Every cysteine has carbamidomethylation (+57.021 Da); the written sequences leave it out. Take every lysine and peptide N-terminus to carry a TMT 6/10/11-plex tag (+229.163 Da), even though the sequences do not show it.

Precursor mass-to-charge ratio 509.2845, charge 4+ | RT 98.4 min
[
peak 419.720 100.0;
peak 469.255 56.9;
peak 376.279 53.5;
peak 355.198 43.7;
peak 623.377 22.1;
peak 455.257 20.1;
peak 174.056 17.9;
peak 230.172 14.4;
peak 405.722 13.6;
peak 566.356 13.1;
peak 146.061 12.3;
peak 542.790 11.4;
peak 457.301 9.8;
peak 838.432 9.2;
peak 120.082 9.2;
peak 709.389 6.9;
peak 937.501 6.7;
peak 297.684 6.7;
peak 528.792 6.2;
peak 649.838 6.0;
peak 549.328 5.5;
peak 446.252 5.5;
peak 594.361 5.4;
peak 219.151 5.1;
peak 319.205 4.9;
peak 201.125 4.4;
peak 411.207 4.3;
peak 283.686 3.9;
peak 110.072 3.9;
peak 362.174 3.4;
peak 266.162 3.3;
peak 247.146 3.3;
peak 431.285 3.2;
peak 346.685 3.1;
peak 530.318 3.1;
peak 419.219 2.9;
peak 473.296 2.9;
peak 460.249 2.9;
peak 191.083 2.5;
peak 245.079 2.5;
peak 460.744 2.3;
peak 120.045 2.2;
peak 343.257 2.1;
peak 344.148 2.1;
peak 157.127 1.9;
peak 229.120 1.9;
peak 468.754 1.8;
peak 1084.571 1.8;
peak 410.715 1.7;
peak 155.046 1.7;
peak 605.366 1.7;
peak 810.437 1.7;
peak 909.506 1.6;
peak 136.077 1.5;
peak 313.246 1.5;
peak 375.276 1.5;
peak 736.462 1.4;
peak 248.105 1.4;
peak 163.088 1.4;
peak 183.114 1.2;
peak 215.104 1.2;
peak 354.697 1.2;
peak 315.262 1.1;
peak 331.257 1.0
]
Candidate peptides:
#1 INHDEVFVDLGW(kyn)K, 90%
Formula: C88[13C]8H146N20[15N]2O26
Share of listed intensity explained: 78%
Bond coverage: 11 of 12
Protein match: 4-hydroxy-3-methylbut-2-enyl diphosphate reductase (ispH, B8G2Q3)
Position in protein: 308-320
Taxon: Desulfitobacterium hafniense
Measured neutral mass: 2033.109 Da
Residues whose order the peaks leave open: V8-D9
Annotation: y(1) at 376.279, y(2) at 566.356, y(3) at 623.377, y(4) at 736.462, b(1) at 343.257, b(2) at 457.301, b(3) at 594.361, b(3)(2+) at 297.684, b(4) at 709.389, b(4)(2+) at 355.198, b(5) at 838.432, b(5)(2+) at 419.720, b(6) at 937.501, b(6)(2+) at 469.255, b(7) at 1084.571, b(7)(2+) at 542.790, b(9)(2+) at 649.838, y(2)-NH3 at 549.328, y(3)-H2O at 605.366, b(4)-NH3(2+) at 346.685, b(5)-H2O(2+) at 410.715, b(5)-NH3(2+) at 411.207, b(6)-H2O(2+) at 460.249, b(6)-NH3(2+) at 460.744, a(1) at 315.262, a(5) at 810.437, a(6) at 909.506, internal EV-CO at 201.125, internal VD at 215.104, internal VF-CO at 219.151, internal EV at 229.120, internal DE at 245.079, internal VF at 247.146, internal GW(kyn) at 248.105, internal DEV at 344.148, internal FVD at 362.174, immonium H at 110.072, immonium F at 120.082, tag ion at 230.172

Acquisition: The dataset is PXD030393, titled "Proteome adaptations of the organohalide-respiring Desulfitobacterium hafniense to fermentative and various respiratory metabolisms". The sample was prepared from Desulfitobacterium hafniense DCB-2. Sample conditions: strain: DCB-2; material: cells; extract: OFF-Gel peptide fraction; fraction: 02. Digestion protease: trypsin. These are HCD spectra acquired on Orbitrap Fusion Lumos.